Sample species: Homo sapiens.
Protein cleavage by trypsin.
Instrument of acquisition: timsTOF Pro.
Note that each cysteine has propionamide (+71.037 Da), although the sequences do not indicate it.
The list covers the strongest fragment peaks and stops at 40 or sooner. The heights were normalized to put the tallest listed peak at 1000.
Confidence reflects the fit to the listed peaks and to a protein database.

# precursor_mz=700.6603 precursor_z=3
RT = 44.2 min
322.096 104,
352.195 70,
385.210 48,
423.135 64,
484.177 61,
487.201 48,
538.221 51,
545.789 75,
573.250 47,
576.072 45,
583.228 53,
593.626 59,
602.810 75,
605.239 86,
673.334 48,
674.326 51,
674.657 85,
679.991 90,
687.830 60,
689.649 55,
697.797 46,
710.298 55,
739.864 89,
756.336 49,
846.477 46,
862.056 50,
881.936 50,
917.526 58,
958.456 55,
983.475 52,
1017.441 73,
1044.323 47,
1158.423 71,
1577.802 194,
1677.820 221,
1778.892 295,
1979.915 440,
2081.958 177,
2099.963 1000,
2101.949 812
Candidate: CM[Oxidation]TTVSWDGDKLQCVQK [0.90]
Elemental formula: C87H142N24O30S3
Share of listed intensity explained: 38%
Cleavages seen: 5 of 16
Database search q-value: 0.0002
Source protein: Retinol-binding protein 1 (RBP1, P09455)
Taxon: Homo sapiens
Measured neutral mass: 2098.959 Da
Labelled peaks: 322.096 b2+, 423.135 b3+, 602.810 y10++, 605.239 b5-H2O+, 710.298 b6+, 917.526 y7+, 1677.820 y14+, 1778.892 y15+, 2099.963 precursor+